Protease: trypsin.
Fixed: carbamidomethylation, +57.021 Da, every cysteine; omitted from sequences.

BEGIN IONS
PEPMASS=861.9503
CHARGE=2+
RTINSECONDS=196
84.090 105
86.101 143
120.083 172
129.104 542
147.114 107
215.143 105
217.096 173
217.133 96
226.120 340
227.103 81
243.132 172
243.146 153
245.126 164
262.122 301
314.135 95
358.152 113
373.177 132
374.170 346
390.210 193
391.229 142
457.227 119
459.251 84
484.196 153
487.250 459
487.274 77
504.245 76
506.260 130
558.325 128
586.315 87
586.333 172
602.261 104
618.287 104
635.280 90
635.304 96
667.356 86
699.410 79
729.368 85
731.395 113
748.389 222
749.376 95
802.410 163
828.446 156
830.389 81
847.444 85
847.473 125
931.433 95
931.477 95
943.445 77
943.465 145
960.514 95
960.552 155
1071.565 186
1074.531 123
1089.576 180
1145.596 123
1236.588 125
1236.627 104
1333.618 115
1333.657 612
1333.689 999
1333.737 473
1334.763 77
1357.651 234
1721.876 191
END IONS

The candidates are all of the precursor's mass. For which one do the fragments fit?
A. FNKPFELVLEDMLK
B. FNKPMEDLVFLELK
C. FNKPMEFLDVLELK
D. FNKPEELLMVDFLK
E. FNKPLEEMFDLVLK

A

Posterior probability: 99%
Identified fragments:
147.114	y1
506.260	y4
635.304	y5
748.389	y6
847.473	y7
960.552	y8
1089.576	y9
1333.689	y11
667.356	y11²⁺
731.395	y12²⁺
262.122	b2
390.210	b3
487.274	b4
618.287	y5-NH3
1071.565	y9-H2O
374.170	PFE internal
457.227	VLED internal
699.410	PFELVL internal
120.083	imm(F)